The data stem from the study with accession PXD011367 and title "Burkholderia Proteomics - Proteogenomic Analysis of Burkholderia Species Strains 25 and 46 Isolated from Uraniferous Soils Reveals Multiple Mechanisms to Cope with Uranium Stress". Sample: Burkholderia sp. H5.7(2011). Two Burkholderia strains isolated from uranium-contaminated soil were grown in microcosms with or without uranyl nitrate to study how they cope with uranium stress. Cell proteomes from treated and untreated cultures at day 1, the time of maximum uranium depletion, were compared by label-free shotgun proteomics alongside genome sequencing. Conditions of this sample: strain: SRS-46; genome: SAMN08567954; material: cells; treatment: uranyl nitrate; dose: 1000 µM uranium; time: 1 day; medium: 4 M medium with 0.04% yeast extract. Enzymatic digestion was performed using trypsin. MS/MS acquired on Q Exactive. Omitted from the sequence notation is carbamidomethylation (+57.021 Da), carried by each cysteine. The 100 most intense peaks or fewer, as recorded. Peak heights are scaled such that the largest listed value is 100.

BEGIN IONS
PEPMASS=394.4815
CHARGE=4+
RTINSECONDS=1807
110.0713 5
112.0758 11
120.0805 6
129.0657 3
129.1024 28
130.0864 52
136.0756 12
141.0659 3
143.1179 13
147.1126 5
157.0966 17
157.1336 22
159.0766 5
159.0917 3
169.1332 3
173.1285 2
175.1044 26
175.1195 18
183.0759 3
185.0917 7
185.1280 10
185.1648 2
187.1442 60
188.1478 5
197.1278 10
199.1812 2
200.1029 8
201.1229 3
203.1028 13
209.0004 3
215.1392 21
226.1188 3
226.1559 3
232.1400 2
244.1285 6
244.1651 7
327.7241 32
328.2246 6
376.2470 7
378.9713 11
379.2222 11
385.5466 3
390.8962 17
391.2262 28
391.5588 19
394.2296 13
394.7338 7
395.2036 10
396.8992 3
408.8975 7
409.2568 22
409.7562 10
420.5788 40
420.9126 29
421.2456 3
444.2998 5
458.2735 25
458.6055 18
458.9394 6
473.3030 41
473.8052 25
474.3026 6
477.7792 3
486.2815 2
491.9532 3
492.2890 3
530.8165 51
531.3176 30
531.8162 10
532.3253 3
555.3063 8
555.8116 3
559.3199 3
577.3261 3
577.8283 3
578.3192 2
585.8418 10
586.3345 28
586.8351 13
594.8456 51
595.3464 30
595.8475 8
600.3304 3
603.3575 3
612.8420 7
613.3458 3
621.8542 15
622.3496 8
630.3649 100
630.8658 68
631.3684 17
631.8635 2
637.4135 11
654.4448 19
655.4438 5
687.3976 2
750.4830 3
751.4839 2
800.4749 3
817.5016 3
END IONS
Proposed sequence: TTLAQDKYPIIRR
Estimated confidence: secure
Competing matches: -
Chemical formula: C70H119N21O20
Mass error: +1.8 ppm
Share of listed intensity explained: 70%
Bond coverage: 10 of 12
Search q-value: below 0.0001
Residues whose order the peaks leave open: P9-I10, I11-R12
Peak assignments: 136.08 -> immonium Y, 157.13 -> internal LA-CO, 175.12 -> y1, 185.09 -> b2-H2O, 185.13 -> internal LA, 187.14 -> internal TL-CO, 188.15 -> internal TL-CO 13C, 197.13 -> internal TL-H2O, 200.10 -> internal AQ, 203.10 -> b2, 215.14 -> internal TL, 244.13 -> internal DK, 327.72 -> y5^2, 328.22 -> y5^2 13C, 396.90 -> y9^3, 409.26 -> y6^2, 409.76 -> y6^2 13C, 420.58 -> y10^3, 420.91 -> y10^3 13C, 421.25 -> y10^3 13C2, 444.30 -> y3, 458.27 -> y11^3, 458.61 -> y11^3 13C, 458.94 -> y11^3 13C2, 473.30 -> y7^2, 473.81 -> y7^2 13C, 474.30 -> y7^2 13C2, 491.95 -> y12^3, 492.29 -> y12^3 13C, 530.82 -> y8^2, 531.32 -> y8^2 13C, 531.82 -> y8^2 13C2, 585.84 -> y9-H2O^2, 586.33 -> y9-NH3^2, 586.84 -> y9-NH3^2 13C, 594.85 -> y9^2, 595.35 -> y9^2 13C, 595.85 -> y9^2 13C2, 621.85 -> y10-NH3^2, 630.36 -> y10^2, 630.87 -> y10^2 13C, 631.37 -> y10^2 13C2, 637.41 -> y5-NH3, 654.44 -> y5, 655.44 -> y5 13C, 800.47 -> y6-NH3, 817.50 -> y6